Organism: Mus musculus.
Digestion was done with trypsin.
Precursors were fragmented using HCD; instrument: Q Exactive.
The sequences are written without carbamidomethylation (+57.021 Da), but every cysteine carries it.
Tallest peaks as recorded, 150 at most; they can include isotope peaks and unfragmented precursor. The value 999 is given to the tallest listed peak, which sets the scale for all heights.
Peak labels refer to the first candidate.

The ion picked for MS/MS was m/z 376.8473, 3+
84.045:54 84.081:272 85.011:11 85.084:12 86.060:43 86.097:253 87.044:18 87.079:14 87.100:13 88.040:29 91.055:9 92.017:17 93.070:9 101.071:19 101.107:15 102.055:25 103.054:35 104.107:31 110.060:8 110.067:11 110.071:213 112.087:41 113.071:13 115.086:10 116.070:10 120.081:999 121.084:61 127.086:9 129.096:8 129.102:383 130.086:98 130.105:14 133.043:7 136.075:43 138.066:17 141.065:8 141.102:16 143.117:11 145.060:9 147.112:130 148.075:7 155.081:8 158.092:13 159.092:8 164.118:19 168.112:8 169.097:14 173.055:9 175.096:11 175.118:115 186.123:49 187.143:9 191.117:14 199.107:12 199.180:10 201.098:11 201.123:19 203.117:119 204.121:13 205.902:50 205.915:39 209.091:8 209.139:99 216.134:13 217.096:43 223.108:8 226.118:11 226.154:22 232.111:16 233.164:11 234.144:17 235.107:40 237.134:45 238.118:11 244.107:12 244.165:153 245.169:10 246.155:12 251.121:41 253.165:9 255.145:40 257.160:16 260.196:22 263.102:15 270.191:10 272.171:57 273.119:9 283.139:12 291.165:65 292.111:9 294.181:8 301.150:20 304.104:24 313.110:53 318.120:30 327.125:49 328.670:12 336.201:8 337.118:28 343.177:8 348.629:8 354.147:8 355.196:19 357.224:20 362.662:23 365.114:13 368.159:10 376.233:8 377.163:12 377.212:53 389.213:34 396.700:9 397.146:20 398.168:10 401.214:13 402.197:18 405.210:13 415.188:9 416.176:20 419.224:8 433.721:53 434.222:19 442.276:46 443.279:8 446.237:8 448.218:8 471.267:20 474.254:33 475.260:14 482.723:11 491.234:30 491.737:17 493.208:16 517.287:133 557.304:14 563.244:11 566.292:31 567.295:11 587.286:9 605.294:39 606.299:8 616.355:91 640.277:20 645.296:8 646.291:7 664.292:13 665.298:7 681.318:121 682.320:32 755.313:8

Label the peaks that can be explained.
147.11 (y1), 234.14 (y2), 291.17 (y3), 419.22 (y4), 566.29 (y5), 681.32 (y6), 405.21 (y7^2), 433.72 (y8^2), 491.23 (y9^2), 263.10 (b2), 448.22 (b4), 563.24 (b5), 129.10 (y1-H2O), 130.09 (y1-NH3), 216.13 (y2-H2O), 401.21 (y4-H2O), 402.20 (y4-NH3), 664.29 (y6-NH3), 396.70 (y7-NH3^2), 482.72 (y9-NH3^2), 273.12 (b5-H2O^2), 235.11 (a2), 301.15 (internal DGK), 416.18 (internal DGKD), 84.05 (Q-NH3 immonium), 84.08 (K-NH3 immonium), 88.04 (D immonium), 101.07 (Q immonium), 101.11 (K immonium), 120.08 (F immonium), 85.08 (K-NH3 immonium isotope), 121.08 (F immonium isotope), 130.11 (y1-H2O isotope), 434.22 (y8^2 isotope), 491.74 (y9^2 isotope), 567.30 (y5 isotope), 665.30 (y6-NH3 isotope), 682.32 (y6 isotope)

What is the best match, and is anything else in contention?
1. FDGKDFQGSK | 0.99

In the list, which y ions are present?
y1, y2, y3, y4, y5, y6, y7, y8 and y9.

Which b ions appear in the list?
b2, b4 and b5.

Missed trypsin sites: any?
Missed cleavages: 1; C-terminal to K4.

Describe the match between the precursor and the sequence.
Compared with the calculated m/z (376.8489), the error amounts to -4.1 ppm.